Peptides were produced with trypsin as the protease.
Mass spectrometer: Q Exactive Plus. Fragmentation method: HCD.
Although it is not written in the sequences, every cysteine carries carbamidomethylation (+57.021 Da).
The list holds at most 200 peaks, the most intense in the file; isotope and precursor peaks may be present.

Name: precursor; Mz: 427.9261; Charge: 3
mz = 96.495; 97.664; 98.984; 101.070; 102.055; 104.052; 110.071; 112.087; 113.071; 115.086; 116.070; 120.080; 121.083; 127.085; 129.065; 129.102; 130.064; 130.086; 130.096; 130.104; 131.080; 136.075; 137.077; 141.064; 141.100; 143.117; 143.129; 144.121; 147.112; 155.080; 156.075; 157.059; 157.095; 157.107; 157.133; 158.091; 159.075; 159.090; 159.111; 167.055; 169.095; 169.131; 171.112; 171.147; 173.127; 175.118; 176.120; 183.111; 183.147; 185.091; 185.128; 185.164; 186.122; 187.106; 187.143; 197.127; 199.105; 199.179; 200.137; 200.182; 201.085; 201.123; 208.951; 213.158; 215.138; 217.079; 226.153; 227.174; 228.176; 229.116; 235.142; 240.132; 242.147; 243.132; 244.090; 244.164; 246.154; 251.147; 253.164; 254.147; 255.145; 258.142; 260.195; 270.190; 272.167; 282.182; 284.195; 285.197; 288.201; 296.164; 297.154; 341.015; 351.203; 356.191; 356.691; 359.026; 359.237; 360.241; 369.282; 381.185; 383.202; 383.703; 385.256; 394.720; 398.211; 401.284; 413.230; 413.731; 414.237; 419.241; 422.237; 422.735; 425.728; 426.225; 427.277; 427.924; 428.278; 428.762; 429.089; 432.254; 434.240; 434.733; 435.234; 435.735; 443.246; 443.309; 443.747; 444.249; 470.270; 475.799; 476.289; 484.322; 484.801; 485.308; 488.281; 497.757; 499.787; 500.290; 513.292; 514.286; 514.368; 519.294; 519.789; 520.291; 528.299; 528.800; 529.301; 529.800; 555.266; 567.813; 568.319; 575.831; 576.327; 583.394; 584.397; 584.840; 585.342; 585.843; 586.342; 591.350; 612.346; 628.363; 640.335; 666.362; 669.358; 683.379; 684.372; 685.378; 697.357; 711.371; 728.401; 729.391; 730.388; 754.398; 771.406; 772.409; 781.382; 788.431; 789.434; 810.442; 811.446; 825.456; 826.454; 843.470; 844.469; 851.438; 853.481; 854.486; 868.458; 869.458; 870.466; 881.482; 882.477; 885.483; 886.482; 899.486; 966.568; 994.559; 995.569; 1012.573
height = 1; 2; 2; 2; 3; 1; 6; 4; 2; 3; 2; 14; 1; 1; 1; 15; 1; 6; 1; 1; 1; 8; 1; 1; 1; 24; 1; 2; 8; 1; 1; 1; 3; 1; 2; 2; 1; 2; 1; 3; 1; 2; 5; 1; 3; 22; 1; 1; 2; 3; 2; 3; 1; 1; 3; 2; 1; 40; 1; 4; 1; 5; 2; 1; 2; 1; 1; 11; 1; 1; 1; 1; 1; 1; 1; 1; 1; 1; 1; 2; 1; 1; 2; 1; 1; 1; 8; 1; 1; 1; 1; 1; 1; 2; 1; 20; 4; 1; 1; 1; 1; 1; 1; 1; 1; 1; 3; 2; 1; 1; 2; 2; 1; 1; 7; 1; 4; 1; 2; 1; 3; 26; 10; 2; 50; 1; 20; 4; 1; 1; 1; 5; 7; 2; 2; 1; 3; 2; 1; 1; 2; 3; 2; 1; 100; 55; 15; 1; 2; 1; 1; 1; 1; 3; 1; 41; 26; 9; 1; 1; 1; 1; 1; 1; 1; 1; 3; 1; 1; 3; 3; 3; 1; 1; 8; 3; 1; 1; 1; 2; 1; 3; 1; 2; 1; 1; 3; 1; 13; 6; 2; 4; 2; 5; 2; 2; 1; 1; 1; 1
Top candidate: ILGIPSGRELAR
Probability correct: 0.99
Also possible: none in contention
Calculated mass: 1280.7565 Da | Error: +0.0 ppm | Share of listed intensity explained: 68% | Cleavages seen: 10 of 11 | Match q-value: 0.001
Identified fragments:
imm. E	102.055
imm. R-NH3	112.087
int LG-CO	143.117
int LG-CO iso1	144.121
int PS-CO	157.095
y1-H2O	157.107
int LA-CO	157.133
y1-NH3	158.091
int LG	171.112
y1	175.118
y1 iso1	176.120
int PS	185.091
int LA	185.128
a2	199.179
a2 iso1	200.182
int EL-CO	215.138
b2	227.174
b2 iso1	228.176
int EL	243.132
y2	246.154
b3	284.195
b3 iso1	285.197
y6++	351.203
y3	359.237
y3 iso1	360.241
y7++	394.720
int PSGR	398.211
precursor+++	427.924
y8-H2O++	434.240
y8-NH3++	434.733
y8-NH3++ iso1	435.234
y8-NH3++ iso2	435.735
y8++	443.246
y8++ iso1	443.747
y8++ iso2	444.249
y4-H2O	470.270
y4	488.281
y9++	499.787
y9++ iso1	500.290
y10-H2O++	519.294
y10-NH3++	519.789
y10-NH3++ iso1	520.291
y10++	528.299
y10++ iso1	528.800
y10++ iso2	529.301
y10++ iso3	529.800
y11-H2O++	575.831
y11++	584.840
y11++ iso1	585.342
y11++ iso2	585.843
y11++ iso3	586.342
int PSGREL	640.335
y6-NH3	684.372
y6-NH3 iso1	685.378
y7-NH3	771.406
y7-NH3 iso1	772.409
y7	788.431
y7 iso1	789.434
y8-NH3	868.458
y8-NH3 iso1	869.458
y8-NH3 iso2	870.466
y8	885.483
y8 iso1	886.482